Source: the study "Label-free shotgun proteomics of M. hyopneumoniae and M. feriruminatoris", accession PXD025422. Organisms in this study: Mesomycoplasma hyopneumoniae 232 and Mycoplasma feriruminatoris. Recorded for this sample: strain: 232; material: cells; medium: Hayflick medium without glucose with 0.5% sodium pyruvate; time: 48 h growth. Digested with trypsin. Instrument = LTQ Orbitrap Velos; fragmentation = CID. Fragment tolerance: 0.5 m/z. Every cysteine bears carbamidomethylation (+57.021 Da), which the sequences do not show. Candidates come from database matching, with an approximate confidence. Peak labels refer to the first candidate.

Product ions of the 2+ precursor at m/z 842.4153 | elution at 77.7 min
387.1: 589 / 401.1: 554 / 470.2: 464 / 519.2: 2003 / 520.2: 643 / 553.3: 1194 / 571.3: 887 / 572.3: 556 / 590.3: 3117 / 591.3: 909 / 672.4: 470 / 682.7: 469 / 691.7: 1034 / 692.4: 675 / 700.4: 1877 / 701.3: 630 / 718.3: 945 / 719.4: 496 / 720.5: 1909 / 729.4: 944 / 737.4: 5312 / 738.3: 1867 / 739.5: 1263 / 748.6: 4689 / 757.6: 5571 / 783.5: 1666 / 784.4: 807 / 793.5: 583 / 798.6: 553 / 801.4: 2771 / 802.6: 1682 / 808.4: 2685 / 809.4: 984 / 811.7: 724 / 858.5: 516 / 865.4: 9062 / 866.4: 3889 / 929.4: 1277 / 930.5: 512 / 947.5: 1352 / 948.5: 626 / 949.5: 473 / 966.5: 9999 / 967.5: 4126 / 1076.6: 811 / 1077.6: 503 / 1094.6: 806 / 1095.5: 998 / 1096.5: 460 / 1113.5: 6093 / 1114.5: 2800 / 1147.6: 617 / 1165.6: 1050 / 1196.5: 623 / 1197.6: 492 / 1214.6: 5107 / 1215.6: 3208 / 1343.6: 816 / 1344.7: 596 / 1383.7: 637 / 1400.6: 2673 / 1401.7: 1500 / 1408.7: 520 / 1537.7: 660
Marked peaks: 519.2 -> y4, 590.3 -> y5, 737.4 -> y6, 808.4 -> y7, 865.4 -> y8, 966.5 -> y9, 1113.5 -> y10, 1214.6 -> y11, 1343.6 -> y12, 672.4 -> y12²⁺, 1400.6 -> y13, 757.6 -> y14²⁺, 470.2 -> b5, 571.3 -> b6, 718.3 -> b7, 947.5 -> b10, 1094.6 -> b11, 1165.6 -> b12, 1408.7 -> b14, 1537.7 -> b15, 387.1 -> y3-H2O, 1095.5 -> y10-H2O, 1383.7 -> y13-NH3, 748.6 -> y14-H2O²⁺, 553.3 -> b6-H2O, 700.4 -> b7-H2O, 801.4 -> b8-H2O, 858.5 -> b9-H2O, 929.4 -> b10-H2O, 1076.6 -> b11-H2O, 1147.6 -> b12-H2O, 520.2 -> y4 13C, 591.3 -> y5 13C, 701.3 -> b7-H2O 13C, 738.3 -> y6 13C, 809.4 -> y7 13C, 866.4 -> y8 13C, 967.5 -> y9 13C, 1077.6 -> b11-H2O 13C, 1114.5 -> y10 13C, 1215.6 -> y11 13C, 1344.7 -> y12 13C, 1401.7 -> y13 13C
Sequences that fit:
- VALGETFTGAFANEEK (prob. 0.99)
Modifications: none | Calculated monoisotopic mass: 1682.8152 Da | Error: +0.5 ppm | Matched intensity: 85% | Bond coverage: 13 of 15 | Protein match: Probable cytosol aminopeptidase (pepA, Q600J3) | Position in protein: 348-363 | Organism: Mesomycoplasma hyopneumoniae | Stretches of unproven order: V1-A2, N13-E14